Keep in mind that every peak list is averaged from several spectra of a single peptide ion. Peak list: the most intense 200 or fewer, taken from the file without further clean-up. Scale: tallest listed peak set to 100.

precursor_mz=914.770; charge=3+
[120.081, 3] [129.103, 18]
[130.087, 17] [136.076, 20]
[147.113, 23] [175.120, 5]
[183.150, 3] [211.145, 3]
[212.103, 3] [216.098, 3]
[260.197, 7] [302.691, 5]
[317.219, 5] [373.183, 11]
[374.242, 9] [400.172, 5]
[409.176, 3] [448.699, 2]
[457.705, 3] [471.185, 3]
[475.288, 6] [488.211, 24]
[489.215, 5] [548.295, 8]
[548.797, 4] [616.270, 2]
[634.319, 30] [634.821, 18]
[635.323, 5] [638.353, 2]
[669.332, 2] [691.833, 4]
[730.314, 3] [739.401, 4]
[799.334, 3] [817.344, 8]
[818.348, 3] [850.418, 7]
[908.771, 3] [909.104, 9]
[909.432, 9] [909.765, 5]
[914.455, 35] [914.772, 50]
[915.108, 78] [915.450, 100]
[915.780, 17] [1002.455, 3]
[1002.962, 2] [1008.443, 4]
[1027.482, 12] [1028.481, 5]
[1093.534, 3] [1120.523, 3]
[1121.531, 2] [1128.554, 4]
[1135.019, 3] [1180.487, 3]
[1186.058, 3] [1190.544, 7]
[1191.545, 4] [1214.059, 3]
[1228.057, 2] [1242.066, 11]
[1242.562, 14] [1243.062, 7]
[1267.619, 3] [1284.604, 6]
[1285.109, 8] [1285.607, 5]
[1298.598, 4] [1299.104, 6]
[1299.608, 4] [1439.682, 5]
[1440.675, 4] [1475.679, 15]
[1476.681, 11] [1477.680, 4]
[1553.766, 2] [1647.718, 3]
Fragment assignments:
- 147.113: y1 +K
- 260.197: y2 +L
- 317.219: y3 +G
- 374.242: y4 +G
- 475.288: y5 +T
- 638.353: y6 +Y
- 739.401: y7 +T
- 548.295: y10^2 +RAE
- 1267.619: y12 +GD
- 634.319: y12^2
- 691.833: y13^2 +N(deam)
- 1439.682: y14 +G
- 373.183: b3 +RTD
- 488.211: b4 +D
- 616.270: b5 +Q
- 730.314: b6 +N
- 817.344: b7 +S
- 409.176: b7^2
- 457.705: b8^2 +P
- 1027.482: b9 +L
- 1190.544: b10 +Y
- 1475.679: b13 +IGN(deam)
- 1647.718: b15 +GD
- 1002.455: b18^2 +RAE
- 1242.066: b23^2
- 1298.598: b24^2 +L
- 129.103: y1-H2O
- 130.087: y1-NH3
- 1284.604: y24-H2O^2
- 471.185: b4-NH3
- 799.334: b7-H2O
- 400.172: b7-H2O^2
- 448.699: b8-H2O^2
- 908.771: precursor-H2O^3
- 909.104: precursor-NH3^3
- 914.772: precursor^3
- 183.150: internal PL-CO
- 211.145: internal PL
- 216.098: internal TGG
- 136.076: Y immonium
- 489.215: b4 13C
- 548.797: y10^2 13C
- 634.821: y12^2 13C
- 635.323: y12^2 13C2
- 818.348: b7 13C
- 909.432: precursor-NH3^3 13C
- 909.765: precursor-NH3^3 13C2
- 915.108: precursor^3 13C
- 915.450: precursor^3 13C2
- 915.780: precursor^3 13C3
- 1002.962: b18^2 13C
- 1028.481: b9 13C
- 1191.545: b10 13C
- 1242.562: b23^2 13C
- 1243.062: b23^2 13C2
- 1285.109: y24-H2O^2 13C
- 1285.607: y24-H2O^2 13C2
- 1299.104: b24^2 13C
- 1299.608: b24^2 13C2
- 1440.675: y14 13C
- 1476.681: b13 13C
- 1477.680: b13 13C2
Interpretation: RTDDQNSPLYIGN(deam)GDRAETYTGGLK
How sure: 0.99
Mods: deamidation on N13; Chemical formula: C115H180N34O44; Explained intensity: 88%; Bond coverage: 19 of 24; Order not shown by the fragments: R1-D3, G14-D15, R16-E18

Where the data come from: The sample material stems from Escherichia coli. For these spectra the fragmentation method was HCD.